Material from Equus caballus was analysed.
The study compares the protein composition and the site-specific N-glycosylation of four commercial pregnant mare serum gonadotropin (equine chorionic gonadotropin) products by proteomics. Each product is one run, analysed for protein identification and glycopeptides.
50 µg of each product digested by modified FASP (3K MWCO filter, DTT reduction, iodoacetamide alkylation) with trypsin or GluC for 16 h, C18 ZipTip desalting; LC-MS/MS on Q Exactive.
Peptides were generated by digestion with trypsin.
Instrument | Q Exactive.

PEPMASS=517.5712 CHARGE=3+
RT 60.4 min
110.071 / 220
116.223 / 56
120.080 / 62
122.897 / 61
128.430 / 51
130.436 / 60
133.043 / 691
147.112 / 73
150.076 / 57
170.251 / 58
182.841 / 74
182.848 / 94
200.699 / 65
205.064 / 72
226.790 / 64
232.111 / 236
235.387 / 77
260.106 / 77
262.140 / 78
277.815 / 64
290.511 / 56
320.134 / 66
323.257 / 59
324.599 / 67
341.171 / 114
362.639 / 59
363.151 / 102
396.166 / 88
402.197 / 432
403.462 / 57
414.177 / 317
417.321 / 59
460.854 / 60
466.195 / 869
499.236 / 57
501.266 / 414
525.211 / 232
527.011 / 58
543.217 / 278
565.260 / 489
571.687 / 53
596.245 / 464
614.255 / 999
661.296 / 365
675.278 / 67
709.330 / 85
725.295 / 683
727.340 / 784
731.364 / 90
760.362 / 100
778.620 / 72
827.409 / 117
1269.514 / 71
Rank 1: EFHEAIVC[Carbamidomethyl]VGM[Oxidation]DK
P(correct): 0.99
Molecular formula: C66H103N17O22S2
Share of listed intensity explained: 81%
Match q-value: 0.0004
Protein match: Lipocalin/cytosolic fatty-acid binding domain-containing protein (LOC100050100, A0A9L0RPN5)
Position in protein: 158-170
Order not shown by the fragments: E1-H3, G10-M11
Annotation:
110.071 / 220 <immonium H>
116.223 / 56 <none>
120.080 / 62 <immonium F>
122.897 / 61 <none>
128.430 / 51 <none>
130.436 / 60 <none>
133.043 / 691 <immonium C(cam)>
147.112 / 73 <y1>
150.076 / 57 <none>
170.251 / 58 <none>
182.841 / 74 <none>
182.848 / 94 <none>
200.699 / 65 <none>
205.064 / 72 <internal GM[Oxidation]>
226.790 / 64 <none>
232.111 / 236 <internal VC[Carbamidomethyl]-CO>
235.387 / 77 <none>
260.106 / 77 <internal VC[Carbamidomethyl]>
262.140 / 78 <y2>
277.815 / 64 <none>
290.511 / 56 <none>
320.134 / 66 <none>
323.257 / 59 <none>
324.599 / 67 <none>
341.171 / 114 <none>
362.639 / 59 <none>
363.151 / 102 <y6++>
396.166 / 88 <b3-H2O>
402.197 / 432 <y4-CH4SO>
403.462 / 57 <none>
414.177 / 317 <b3>
417.321 / 59 <none>
460.854 / 60 <none>
466.195 / 869 <y4>
499.236 / 57 <none>
501.266 / 414 <y5-CH4SO>
525.211 / 232 <b4-H2O>
527.011 / 58 <none>
543.217 / 278 <b4>
565.260 / 489 <y5>
571.687 / 53 <none>
596.245 / 464 <b5-H2O>
614.255 / 999 <b5>
661.296 / 365 <y6-CH4SO>
675.278 / 67 <none>
709.330 / 85 <b6-H2O>
725.295 / 683 <y6>
727.340 / 784 <b6>
731.364 / 90 <none>
760.362 / 100 <y7-CH4SO>
778.620 / 72 <none>
827.409 / 117 <none>
1269.514 / 71 <none>